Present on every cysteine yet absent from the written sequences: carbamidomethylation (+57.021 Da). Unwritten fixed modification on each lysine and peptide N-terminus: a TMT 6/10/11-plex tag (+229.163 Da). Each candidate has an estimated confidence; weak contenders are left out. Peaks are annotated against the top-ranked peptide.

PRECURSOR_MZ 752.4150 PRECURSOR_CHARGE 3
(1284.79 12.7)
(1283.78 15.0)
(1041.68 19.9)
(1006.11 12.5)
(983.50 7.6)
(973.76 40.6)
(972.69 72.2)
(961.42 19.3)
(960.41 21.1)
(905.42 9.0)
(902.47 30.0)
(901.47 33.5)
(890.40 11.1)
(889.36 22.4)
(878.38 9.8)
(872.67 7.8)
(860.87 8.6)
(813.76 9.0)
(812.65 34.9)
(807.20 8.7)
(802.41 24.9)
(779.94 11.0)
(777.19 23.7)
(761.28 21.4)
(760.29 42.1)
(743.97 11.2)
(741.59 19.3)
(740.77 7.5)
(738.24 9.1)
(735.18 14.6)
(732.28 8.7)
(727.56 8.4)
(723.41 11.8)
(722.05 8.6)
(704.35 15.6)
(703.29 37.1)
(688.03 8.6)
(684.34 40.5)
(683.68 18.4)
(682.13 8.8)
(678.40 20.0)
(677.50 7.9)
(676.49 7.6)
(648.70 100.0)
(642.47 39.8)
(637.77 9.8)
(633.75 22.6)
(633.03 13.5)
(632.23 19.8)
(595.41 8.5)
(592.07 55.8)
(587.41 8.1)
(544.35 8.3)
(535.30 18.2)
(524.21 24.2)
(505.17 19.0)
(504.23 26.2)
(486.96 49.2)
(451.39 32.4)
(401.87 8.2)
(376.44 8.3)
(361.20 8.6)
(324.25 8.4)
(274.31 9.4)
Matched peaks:
* 504.23 = y4
* 632.23 = y5
* 703.29 = y6
* 760.29 = y7
* 889.36 = y8
* 960.41 = y9
* 642.47 = y12^2
* 727.56 = y14^2
* 878.38 = y17^2
* 802.41 = b6
* 901.47 = b7
* 451.39 = b7^2
* 972.69 = b8
* 486.96 = b8^2
* 592.07 = b10^2
* 648.70 = b11^2
* 684.34 = b12^2
* 983.50 = b18-NH3^2
* 777.19 = b14^2 or y15^2
* 812.65 = b15^2 or y16^2
* 704.35 = y6 M+1
* 761.28 = y7 M+1
* 890.40 = y8 M+1
* 973.76 = b8 M+1
Best hit: TLGMAVVAPLLAEGAQDDVR
Certainty: secure
Calculated monoisotopic mass: 2254.2194 Da
Matched intensity: 61%
Bonds covered: 11 of 19
Species: Paratrimastix pyriformis
Measured neutral mass: 2254.223 Da
Order taken from the database: T1-G3, M4-V6, P9-L10, D17-R20

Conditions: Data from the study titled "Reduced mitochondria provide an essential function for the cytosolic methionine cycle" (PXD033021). The sample material stems from Paratrimastix pyriformis. Recorded for this sample: material: cells; tmt channels: differential centrifugation subcellular fractions (LOPIT). Digested with trypsin. Which instrument and fragmentation? Orbitrap Fusion and CID. Fragment m/z values are accurate only to about 0.5.